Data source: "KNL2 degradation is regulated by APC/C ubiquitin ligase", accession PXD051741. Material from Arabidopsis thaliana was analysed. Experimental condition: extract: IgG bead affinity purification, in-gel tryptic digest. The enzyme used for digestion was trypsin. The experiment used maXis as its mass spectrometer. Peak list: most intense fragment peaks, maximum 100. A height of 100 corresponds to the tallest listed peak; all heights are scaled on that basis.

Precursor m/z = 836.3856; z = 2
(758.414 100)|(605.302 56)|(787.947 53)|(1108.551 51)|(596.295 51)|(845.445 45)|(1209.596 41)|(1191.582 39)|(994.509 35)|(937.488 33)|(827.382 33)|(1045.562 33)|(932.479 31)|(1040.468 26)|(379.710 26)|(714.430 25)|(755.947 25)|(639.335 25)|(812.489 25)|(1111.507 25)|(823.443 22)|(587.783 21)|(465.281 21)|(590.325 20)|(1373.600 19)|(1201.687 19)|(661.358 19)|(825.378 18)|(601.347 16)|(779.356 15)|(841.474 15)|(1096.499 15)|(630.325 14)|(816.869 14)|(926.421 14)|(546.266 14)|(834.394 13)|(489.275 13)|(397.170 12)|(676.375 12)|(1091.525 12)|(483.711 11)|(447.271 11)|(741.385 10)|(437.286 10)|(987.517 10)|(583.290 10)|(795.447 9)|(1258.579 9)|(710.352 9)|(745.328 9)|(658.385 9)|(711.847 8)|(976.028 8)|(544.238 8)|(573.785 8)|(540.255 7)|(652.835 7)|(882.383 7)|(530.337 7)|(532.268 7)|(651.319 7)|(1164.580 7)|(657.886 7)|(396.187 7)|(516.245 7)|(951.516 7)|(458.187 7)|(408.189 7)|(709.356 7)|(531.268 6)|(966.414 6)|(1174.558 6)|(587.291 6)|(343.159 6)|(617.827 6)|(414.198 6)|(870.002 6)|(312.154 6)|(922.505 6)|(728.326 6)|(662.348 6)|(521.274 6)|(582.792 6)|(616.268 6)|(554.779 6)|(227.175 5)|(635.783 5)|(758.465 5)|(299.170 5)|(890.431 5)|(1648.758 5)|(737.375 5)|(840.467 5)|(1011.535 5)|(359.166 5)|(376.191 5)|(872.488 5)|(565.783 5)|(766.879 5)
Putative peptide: QGIDFANFEELC[Carbamidomethyl]TK
Certainty: good
PTMs: carbamidomethylation on C12
Mass error: -2.6 ppm
Bonds covered: 8 of 13
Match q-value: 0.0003
Neutral mass: 1670.757 Da
Explained peaks:
- 827.382: p-H2O++
- 1040.468: y8+
- 1111.507: y9+
- 1373.600: y11+
- 779.356: y6+
- 926.421: y7+
- 397.170: b4-NH3+
- 1258.579: y10+
- 544.238: b5-NH3+
- 396.187: b4-H2O+
- 408.189: y3+
- 414.198: b4+
- 728.326: b7-H2O+
- 521.274: y4+
- 299.170: b3+